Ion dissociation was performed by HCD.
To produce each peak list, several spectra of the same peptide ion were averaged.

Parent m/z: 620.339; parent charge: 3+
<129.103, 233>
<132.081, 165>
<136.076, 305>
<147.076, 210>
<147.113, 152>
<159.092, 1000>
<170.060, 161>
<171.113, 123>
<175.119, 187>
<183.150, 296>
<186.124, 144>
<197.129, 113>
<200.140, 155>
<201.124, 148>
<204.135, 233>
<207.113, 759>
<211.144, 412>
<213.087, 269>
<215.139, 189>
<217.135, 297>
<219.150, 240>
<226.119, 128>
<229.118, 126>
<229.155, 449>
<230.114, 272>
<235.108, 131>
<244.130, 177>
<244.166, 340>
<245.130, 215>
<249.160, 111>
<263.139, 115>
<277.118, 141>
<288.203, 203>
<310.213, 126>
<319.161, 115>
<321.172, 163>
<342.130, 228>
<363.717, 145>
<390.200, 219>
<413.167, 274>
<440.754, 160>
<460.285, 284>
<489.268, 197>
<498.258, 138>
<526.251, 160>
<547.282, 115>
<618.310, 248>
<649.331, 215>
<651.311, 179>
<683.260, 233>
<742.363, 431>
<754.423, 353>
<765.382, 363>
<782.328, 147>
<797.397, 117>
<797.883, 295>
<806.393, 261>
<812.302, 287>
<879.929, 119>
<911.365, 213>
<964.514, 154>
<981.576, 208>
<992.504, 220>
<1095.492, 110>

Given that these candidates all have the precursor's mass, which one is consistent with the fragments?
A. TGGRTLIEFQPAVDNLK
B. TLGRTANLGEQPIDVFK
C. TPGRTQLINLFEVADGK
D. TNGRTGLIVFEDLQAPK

Result: C, TPGRTQLINLFEVADGK. Number of matched b and y ions: 3 for A, 3 for B, 10 for C and 2 for D.

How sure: secure
Peak annotations:
y1-H2O	129.103
y1	147.113
a2	171.113
y2-H2O	186.124
y2	204.135
y3	319.161
b6++	321.172
y4	390.200
y5	489.268
y6	618.310
b7	754.423
y7	765.382
b9-NH3	964.514
y9	992.504